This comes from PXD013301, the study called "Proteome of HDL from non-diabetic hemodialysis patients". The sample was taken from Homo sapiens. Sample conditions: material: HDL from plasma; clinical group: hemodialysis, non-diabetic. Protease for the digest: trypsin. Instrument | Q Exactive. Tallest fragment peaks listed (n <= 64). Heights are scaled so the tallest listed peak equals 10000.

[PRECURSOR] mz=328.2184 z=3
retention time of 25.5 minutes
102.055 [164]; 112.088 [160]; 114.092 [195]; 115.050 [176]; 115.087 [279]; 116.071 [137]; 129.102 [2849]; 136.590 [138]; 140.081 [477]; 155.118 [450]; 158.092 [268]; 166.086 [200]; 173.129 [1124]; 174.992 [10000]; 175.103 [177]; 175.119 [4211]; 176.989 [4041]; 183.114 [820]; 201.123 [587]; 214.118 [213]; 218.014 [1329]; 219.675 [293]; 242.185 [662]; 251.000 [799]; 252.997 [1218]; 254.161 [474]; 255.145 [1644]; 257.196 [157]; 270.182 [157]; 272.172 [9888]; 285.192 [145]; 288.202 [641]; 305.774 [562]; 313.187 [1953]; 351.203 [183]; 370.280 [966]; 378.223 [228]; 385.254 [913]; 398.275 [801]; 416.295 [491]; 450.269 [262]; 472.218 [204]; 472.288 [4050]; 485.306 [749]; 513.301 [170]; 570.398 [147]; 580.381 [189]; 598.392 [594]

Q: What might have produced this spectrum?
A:
1. IKGVISIPR (98%)

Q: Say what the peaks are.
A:
ion	m/z
Imm-R-NH3	112.09
y2^2	136.59
y1-NH3	158.09
int(IS-CO)	173.13
y1	175.12
int(IS-H2O)	183.11
int(IS)	201.12
b2	242.19
y2-H2O	254.16
y2-NH3	255.15
int(GVI)	270.18
y2	272.17
int(KGV)	285.19
a4	370.28
y3	385.25
b4	398.28
y4	472.29
a6	570.40
b6-H2O	580.38
b6	598.39

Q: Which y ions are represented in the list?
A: y1, y2, y3 and y4.

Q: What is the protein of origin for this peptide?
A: Apolipoprotein B-100 (APOB, P04114), residues 1120 to 1128.

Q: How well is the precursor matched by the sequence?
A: m/z (calc) = 328.2184; error = -0.1 ppm.

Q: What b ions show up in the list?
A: b2, b4 and b6.